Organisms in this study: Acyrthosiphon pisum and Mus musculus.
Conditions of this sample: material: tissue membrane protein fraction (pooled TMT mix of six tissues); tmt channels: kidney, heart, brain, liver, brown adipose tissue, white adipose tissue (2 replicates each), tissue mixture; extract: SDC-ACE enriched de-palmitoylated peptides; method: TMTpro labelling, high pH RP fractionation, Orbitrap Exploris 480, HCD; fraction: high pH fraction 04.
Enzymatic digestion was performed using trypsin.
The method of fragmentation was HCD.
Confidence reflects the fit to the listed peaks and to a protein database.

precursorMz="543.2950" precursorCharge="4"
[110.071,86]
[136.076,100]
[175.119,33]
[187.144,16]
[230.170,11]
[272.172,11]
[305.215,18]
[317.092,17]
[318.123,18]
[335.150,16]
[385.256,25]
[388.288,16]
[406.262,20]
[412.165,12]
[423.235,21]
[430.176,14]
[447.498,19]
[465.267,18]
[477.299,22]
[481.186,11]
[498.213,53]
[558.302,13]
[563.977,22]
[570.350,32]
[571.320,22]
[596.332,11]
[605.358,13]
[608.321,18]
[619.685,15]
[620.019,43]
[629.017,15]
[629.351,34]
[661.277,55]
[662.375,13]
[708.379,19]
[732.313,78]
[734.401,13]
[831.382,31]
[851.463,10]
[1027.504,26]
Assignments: {"y1": 175.119, "y2": 272.172, "y3": 385.256, "y5": 571.320, "y6": 708.379, "b3": 608.321, "b5²⁺": 570.350, "imm(H)": 110.071, "imm(Y)": 136.076, "whole tag": 305.215}
Candidate: [TMTpro]-DSTVK[TMTpro]YC[Carbamidomethyl]HADIPR
Match probability: 0.99
PTMs: a TMTpro tag on the N-terminus, a TMTpro tag on K5 and carbamidomethylation on C7 | Molecular formula: C82[13C]14H154N22[15N]4O28S | Precursor mass error: +0.5 ppm | Matched intensity: 35% | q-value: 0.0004 | Order not fixed by the main ion series: D1-T3, V4-K5, Y6-C7, A9-D10
Apparently also in the isolation window: [TMTpro]-TAQEHDK[TMTpro]RDPVVAYYC[Carbamidomethyl]R, 5+, precursor 544.09. Ions: y2 335.150, b2 477.299, y3 498.213, b3 605.358, y4 661.277, y5 732.313, b4 734.401, y6 831.382, y8 1027.504